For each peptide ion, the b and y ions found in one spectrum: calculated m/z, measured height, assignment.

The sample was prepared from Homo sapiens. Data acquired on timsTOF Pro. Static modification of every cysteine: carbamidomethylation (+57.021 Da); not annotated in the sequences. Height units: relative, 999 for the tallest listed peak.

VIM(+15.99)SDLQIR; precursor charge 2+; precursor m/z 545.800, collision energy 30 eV
213.160 37 b2+
288.203 236 y2+
360.195 240 b3+
416.262 369 y3+
529.346 580 y4+
562.254 299 b5+
644.373 506 y5+
731.405 999 y6+
878.440 924 y7+
991.524 178 y8+

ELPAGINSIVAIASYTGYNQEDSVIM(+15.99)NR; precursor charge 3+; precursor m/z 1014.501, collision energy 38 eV
436.197 999 y3+
468.245 929 b5+
549.281 850 y4+
581.329 543 b6+
648.350 473 y5+
692.812 683 y11++
771.846 692 y13++
850.409 263 y7+
895.488 491 b9+
979.451 96 y8+
994.557 473 b10+
1065.594 657 b11+
1074.007 605 y19++
1178.678 368 b12+
1221.553 464 y10+

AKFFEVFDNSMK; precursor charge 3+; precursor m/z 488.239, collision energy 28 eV
312.163 568 b5++
365.185 310 y3+
371.165 904 y6++
479.228 683 y4+
494.276 284 b4+
594.255 652 y5+
623.319 620 b5+
722.387 268 b6+
741.324 999 y6+
840.392 231 y7+

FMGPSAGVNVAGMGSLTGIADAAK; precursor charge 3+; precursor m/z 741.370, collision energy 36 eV
520.222 115 b5+
645.357 999 y7+
648.281 653 b7+
746.404 948 y8+
747.349 781 b8+
859.488 538 y9+
861.392 320 b9+
1031.498 384 b11+
1088.519 602 b12+

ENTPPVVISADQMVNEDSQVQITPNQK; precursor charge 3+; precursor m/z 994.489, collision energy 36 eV
244.093 631 b2+
345.140 592 b3+
389.214 138 y3+
414.732 618 y7++
486.267 526 y4+
539.246 473 b5+
587.315 999 y5+
638.314 427 b6+
700.399 486 y6+
737.383 453 b7+
800.402 309 y14++
828.457 598 y7+
850.467 638 b8+
927.526 197 y8+
937.499 276 b9+
1008.536 361 b10+
1022.984 184 y18++
1055.584 270 y9+
1123.042 401 y20++
1123.563 138 b11+
1142.616 66 y10+
1251.622 315 b12+
1257.643 388 y11+
1319.163 66 y24++
1382.662 276 b13+
1500.729 145 y13+